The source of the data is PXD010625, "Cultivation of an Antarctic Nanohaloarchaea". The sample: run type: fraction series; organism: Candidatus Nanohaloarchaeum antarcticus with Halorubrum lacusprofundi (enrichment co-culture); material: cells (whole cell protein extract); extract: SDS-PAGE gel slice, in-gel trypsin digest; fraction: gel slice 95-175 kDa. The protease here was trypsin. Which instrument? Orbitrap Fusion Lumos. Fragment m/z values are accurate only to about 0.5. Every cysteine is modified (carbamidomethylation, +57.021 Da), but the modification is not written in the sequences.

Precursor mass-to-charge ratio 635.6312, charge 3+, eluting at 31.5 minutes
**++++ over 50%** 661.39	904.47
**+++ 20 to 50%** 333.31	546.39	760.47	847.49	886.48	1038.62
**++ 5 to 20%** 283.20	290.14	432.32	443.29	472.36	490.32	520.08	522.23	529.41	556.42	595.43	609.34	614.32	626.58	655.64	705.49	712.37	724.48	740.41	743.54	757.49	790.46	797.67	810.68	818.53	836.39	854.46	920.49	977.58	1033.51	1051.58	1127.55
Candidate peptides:
- AAM(+15.99)LSYSNFGSVDNVGTR - confident
Mods: oxidation on M3; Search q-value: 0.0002; Measured neutral mass: 1903.872 Da
Labelled peaks:
m/z 290.14: b3+
m/z 333.31: y3+
m/z 432.32: y4+
m/z 472.36: b5-H2O+
m/z 490.32: b5+
m/z 546.39: y5+
m/z 661.39: y6+
m/z 712.37: a7+
m/z 740.41: b7+
m/z 760.47: y7+
m/z 836.39: b8-H2O+
m/z 847.49: y8+
m/z 854.46: b8+
m/z 886.48: y9-H2O+
m/z 904.47: y9+
m/z 1051.58: y10+
m/z 1127.55: b11-H2O+